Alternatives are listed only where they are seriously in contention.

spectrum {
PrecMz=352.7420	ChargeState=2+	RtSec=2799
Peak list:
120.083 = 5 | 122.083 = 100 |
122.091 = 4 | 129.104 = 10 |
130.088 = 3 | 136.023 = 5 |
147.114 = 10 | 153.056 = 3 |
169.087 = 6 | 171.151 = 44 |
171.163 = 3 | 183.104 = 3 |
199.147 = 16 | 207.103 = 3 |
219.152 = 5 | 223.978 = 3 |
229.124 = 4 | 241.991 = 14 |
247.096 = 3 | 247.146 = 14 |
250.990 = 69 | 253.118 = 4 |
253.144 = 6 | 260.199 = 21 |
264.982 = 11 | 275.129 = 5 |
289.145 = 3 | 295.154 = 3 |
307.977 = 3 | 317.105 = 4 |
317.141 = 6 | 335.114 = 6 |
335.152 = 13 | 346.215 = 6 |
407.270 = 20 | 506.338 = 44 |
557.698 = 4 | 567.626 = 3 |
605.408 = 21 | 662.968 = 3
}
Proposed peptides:
  VVVFLK: likely
  VVVFIK: unlikely
Peaks accounted for, taking the likeliest candidate: 120.083 [imm(F)], 129.104 [y1-H2O], 130.088 [y1-NH3], 147.114 [y1], 171.151 [a2], 199.147 [b2], 260.199 [y2], 346.215 [VVF internal], 407.270 [y3], 506.338 [y4], 605.408 [y5]

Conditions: The analysed material came from Homo sapiens. For digestion, trypsin was used. Fragmentation was done with HCD.